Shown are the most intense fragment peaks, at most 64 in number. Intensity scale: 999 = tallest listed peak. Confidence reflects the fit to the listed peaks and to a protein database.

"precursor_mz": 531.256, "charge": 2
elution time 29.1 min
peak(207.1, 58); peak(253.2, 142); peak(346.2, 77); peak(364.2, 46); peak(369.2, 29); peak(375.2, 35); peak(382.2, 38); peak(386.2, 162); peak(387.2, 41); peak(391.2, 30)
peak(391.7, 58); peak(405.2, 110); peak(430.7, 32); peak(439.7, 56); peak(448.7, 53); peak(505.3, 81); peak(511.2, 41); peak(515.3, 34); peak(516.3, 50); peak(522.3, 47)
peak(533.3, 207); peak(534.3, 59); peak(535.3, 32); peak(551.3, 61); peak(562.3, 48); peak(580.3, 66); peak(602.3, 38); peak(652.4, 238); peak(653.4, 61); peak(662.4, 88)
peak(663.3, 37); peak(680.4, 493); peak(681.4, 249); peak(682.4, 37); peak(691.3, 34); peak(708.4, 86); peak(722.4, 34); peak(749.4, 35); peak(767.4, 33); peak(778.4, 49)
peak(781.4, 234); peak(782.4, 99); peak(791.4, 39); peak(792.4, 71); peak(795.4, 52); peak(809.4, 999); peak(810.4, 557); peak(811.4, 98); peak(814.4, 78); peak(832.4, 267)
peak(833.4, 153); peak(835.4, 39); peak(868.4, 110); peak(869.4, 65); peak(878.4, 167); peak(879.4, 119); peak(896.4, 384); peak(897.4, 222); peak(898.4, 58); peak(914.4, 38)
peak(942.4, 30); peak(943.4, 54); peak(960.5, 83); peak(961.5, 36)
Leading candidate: TQRFFESF
Estimated probability: 0.99
Mods: none; Elemental formula: C50H68N12O14; Calculated mass: 1060.4978 Da; Stretches of unproven order: none
Annotated peaks:
y2 253.2
y3-18 364.2
b3-17 369.2
y3 382.2
b3 386.2
b3 M+1 387.2
b6^2 405.2
a4 505.3
y4-18 511.2
b4-18 515.3
b4-17 516.3
precursor-18^2 522.3
b4 533.3
b4 M+1 534.3
a5 652.4
b5-18 662.4
b5 680.4
b5 M+1 681.4
a6 781.4
b6-18 791.4
b6-17 792.4
b6 809.4
b6 M+1 810.4
y6-18 814.4
y6 832.4
y6 M+1 833.4
a7 868.4
b7-18 878.4
b7 896.4
b7 M+1 897.4
y7-18 942.4
y7-17 943.4
y7 960.5
y7 M+1 961.5

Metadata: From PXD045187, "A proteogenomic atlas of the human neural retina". The sample was taken from Homo sapiens. The sample: material: neural retina; clinical group: healthy (no visual impairment). Enzymatic digestion was performed using chymotrypsin. The instrument was timsTOF Pro 2. Low-resolution MS/MS; allow 0.5 m/z on fragment masses.